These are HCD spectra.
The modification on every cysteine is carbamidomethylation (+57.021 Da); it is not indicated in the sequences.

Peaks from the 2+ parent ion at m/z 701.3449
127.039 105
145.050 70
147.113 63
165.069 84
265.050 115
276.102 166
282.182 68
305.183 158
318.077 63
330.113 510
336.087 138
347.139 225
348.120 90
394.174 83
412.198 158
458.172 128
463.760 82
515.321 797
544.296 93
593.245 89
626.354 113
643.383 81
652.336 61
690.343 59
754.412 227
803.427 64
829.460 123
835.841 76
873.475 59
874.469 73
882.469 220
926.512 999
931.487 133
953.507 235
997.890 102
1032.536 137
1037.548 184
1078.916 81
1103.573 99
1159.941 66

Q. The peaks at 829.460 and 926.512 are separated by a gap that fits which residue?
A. Gap of 97.052 observed, consistent with residue mass 97.053 for proline (P).

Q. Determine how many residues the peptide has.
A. 12 residues in total.

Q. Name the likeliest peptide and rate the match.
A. EAM[Oxidation]QPWQPLGTK
ID confidence: confident

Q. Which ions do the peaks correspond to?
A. y1 at 147.113, y3 at 305.183, y5 at 515.321, y6 at 643.383, y7 at 829.460, y8 at 926.512, y8++ at 463.760, b3 at 348.120, y6-NH3 at 626.354, y9-NH3 at 1037.548, b3-H2O at 330.113, b4-H2O at 458.172, int(M[Oxidation]Q) at 276.102, int(AM[Oxidation]Q) at 347.139, int(QPW) at 412.198

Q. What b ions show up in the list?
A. b3.